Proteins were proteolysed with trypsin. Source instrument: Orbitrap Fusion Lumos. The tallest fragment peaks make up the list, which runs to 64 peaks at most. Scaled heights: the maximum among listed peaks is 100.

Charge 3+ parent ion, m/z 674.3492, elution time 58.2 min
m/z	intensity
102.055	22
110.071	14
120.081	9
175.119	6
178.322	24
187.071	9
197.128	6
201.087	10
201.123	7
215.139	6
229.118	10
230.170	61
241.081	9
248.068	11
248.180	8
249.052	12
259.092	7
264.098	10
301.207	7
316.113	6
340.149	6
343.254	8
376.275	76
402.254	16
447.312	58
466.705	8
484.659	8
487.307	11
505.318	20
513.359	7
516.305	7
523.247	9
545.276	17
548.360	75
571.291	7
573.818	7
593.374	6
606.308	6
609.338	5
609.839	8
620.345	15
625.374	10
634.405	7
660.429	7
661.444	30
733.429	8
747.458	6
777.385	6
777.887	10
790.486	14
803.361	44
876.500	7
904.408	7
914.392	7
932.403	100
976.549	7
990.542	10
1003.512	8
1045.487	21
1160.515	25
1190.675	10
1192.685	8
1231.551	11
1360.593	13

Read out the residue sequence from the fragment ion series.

Precursor m/z 674.3492, charge 3+, neutral mass 2020.026 Da.

y ladder (C-terminus first), start = water + proton (19.018):
y1 376.275: +357.257 = K(+229.16)
y2 447.312: +71.037 = A
y3 548.360: +101.048 = T
y4 661.444: +113.084 = L/I
y5 790.486: +129.042 = E
y? 976.549: +186.063 = a gap (could be W, or A + D, or E + G, in either order)
Last y ion to whole peptide (MH+): 1044.48 = an open gap

From a start of one proton (1.007), the b ions read from the N-terminal end:
b1 301.207: +300.200 = A with the terminal +229.16
b3 545.276: +244.069 = a gap (could be D + E, or M(+15.99) + P, in either order)
b5 803.361: +258.085 = maybe E + E
b6 932.403: +129.042 = E
b7 1045.487: +113.084 = L/I
b8 1160.515: +115.028 = maybe D
b9 1231.551: +71.036 = A
b10 1360.593: +129.042 = E

Putting the steps together: (tmt)-A(244.069 Da)(258.085 Da)EL(115.028 Da)AELTAK(tmt). This is not a full sequence. L stands for leucine or isoleucine, which have the same mass.

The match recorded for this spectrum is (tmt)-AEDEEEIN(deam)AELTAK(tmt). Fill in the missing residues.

Gap 244.069 -> ED (244.070)
Gap 258.085 -> EE (258.085)
Gap 115.028 -> N(deam) (115.027)
Peptide mass: 2020.025 Da (calculated).

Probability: 0.99
Annotated peaks: imm. E = 102.055, int N(deam)A = 187.071, int LT-H2O = 197.128, int AE = 201.087, int IN(deam)-CO = 201.123, int LT = 215.139, int IN(deam) = 229.118, intact tag = 230.170, int EE-H2O = 241.081, int EE = 259.092, b1 = 301.207, int N(deam)AE = 316.113, y1 = 376.275, a2 = 402.254, y2 = 447.312, b3 = 545.276, y3 = 548.360, y9^2 = 609.839, y4 = 661.444, y5 = 790.486, b5 = 803.361, a6 = 904.408, b6-H2O = 914.392, b6 = 932.403, y7 = 976.549, b7 = 1045.487, b8 = 1160.515, b9 = 1231.551, b10 = 1360.593